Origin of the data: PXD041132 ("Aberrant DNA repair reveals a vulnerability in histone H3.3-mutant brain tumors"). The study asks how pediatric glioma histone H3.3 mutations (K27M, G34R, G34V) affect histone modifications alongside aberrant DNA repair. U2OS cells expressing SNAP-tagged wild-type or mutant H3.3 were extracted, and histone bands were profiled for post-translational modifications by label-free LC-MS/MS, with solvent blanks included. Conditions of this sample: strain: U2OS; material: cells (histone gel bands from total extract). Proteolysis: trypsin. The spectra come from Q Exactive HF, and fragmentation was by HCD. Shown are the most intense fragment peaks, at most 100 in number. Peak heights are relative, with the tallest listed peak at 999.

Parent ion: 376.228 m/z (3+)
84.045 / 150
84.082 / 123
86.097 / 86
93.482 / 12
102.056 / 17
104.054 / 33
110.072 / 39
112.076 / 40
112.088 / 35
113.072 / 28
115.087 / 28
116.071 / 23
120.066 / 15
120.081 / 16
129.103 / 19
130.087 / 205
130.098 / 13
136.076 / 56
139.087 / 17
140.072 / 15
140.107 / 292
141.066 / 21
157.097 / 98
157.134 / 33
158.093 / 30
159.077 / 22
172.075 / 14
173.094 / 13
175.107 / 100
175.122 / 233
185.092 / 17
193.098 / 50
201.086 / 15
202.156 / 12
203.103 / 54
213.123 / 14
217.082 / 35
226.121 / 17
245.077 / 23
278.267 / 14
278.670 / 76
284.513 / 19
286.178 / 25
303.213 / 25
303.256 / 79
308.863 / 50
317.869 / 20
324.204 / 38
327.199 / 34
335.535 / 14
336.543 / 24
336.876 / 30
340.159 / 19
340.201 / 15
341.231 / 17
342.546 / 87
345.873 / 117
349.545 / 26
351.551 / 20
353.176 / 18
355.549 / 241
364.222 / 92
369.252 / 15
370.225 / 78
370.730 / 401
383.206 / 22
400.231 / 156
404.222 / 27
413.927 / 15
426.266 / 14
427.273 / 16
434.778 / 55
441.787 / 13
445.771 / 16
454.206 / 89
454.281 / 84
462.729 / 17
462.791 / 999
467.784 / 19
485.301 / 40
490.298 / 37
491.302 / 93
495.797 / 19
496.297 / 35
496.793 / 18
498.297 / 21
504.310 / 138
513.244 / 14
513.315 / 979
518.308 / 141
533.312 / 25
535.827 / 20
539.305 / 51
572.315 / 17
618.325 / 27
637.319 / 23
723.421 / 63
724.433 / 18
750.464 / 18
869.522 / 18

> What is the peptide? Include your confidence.
1. TTK(prop)K(prop)RPQR (90%)

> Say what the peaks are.
  84.045 imm. Q-NH3
  112.088 imm. R-NH3
  158.093 y1-NH3
  175.107 a2
  175.122 y1
  185.092 b2-H2O
  203.103 b2
  226.121 internal-PQ
  278.670 y4^2+
  286.178 b4^2+
  308.863 y6^3+
  341.231 internal-K(prop)R
  342.546 y7^3+
  369.252 internal-K(prop)K(prop)
  370.225 parent-H2O^3+
  370.730 y5^2+
  383.206 y3-NH3
  400.231 y3
  454.281 y6-NH3^2+
  462.791 y6^2+
  504.310 y7-H2O^2+
  513.315 y7^2+
  539.305 y4-NH3
  723.421 y5-NH3